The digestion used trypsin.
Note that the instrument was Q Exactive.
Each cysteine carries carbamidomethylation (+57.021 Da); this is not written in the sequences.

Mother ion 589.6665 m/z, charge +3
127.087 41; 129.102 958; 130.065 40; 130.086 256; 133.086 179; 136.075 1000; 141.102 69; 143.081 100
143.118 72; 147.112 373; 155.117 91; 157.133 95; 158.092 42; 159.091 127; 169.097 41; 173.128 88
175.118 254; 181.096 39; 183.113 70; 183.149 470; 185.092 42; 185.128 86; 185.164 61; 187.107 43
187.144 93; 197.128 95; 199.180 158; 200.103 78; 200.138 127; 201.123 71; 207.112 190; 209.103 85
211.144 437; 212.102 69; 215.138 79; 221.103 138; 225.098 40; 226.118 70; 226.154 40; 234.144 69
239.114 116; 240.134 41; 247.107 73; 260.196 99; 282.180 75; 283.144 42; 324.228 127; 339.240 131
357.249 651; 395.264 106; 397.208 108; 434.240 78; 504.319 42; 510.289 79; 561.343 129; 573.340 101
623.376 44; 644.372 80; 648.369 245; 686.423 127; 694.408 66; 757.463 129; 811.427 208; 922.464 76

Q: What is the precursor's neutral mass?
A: Computed: 1765.978 Da. Method: (m/z − 1.00728) × 3.

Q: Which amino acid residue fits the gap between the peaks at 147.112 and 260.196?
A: Difference 113.084, in line with leucine or isoleucine (L/I) (residue mass 113.084).

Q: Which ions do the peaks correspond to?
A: 147.112 -> y1 +K | 260.196 -> y2 +I | 357.249 -> y3 +P | 504.319 -> y4 +F | 561.343 -> y5 +G | 648.369 -> y6 +S | 811.427 -> y7 +Y | 573.340 -> b5 | 686.423 -> b6 +I | 757.463 -> b7 +A | 129.102 -> y1-H2O | 130.086 -> y1-NH3 | 339.240 -> y3-H2O | 922.464 -> y8-NH3 | 207.112 -> a2 | 324.228 -> int PLI | 395.264 -> int PLIA | 136.075 -> Y immonium

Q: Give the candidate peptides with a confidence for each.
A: {"AYKPLIAAQYSGFPIK": 0.99}

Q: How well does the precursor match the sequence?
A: m/z calculated: 589.6662. Resulting error: +0.6 ppm.

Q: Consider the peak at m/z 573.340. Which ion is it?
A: For m/z 573.340, the assignment is b5: the first 5 residues (AYKPL), charge 1+.

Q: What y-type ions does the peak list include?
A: y1, y2, y3, y4, y5, y6 and y7.